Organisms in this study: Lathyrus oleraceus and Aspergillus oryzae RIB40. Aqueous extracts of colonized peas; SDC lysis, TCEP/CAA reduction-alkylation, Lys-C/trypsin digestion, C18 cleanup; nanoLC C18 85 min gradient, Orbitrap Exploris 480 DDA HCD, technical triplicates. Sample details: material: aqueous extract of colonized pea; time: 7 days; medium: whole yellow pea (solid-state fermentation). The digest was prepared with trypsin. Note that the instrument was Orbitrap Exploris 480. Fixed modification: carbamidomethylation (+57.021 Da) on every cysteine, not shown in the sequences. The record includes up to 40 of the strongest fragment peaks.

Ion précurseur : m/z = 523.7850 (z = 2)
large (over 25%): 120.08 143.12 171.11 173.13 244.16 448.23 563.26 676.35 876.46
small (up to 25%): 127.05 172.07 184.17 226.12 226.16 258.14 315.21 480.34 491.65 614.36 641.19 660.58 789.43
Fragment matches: 448.23 -> y3; 563.26 -> y4; 676.35 -> y5; 789.43 -> y6; 876.46 -> y7; 171.11 -> b2; 258.14 -> b3; 143.12 -> a2
Sequence: GISLIDSWR - 99%
Formula: C47H75N13O14
Source protein: chitinase (AO090020000207, Q2U4T9)
Residues: 347-355
Precursor neutral mass: 1045.555 Da